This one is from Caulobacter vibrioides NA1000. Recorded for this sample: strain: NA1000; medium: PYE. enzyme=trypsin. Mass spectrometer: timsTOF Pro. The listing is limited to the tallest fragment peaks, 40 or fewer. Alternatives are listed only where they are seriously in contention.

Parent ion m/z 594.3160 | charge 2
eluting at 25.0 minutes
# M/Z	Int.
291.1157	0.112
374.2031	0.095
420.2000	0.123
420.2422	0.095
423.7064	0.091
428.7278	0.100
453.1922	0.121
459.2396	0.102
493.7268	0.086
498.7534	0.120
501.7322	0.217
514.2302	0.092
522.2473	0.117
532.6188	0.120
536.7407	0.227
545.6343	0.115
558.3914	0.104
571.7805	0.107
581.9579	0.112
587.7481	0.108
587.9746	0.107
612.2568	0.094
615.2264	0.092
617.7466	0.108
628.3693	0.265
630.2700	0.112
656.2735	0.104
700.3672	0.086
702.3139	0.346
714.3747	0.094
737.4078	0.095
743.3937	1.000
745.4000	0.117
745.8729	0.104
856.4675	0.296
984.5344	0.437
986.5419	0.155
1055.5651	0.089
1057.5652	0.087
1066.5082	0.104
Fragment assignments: b7 (743.3937) | b9 (984.5344) | b8 (856.4675) | b6 (628.3693) | b10 (1055.5651)
Leading candidate: KLLSDADIQAN [secure, 98%]
Molecular formula: C50H86N14O19 | Theoretical neutral mass: 1186.6194 Da | Share of listed intensity explained: 33% | Cleavages seen: 5 of 10 | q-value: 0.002 | Species: Caulobacter vibrioides | Precursor neutral mass: 1186.617 Da | Specificity: one end was not made by the enzyme | Residues the ladder does not order: K1-A6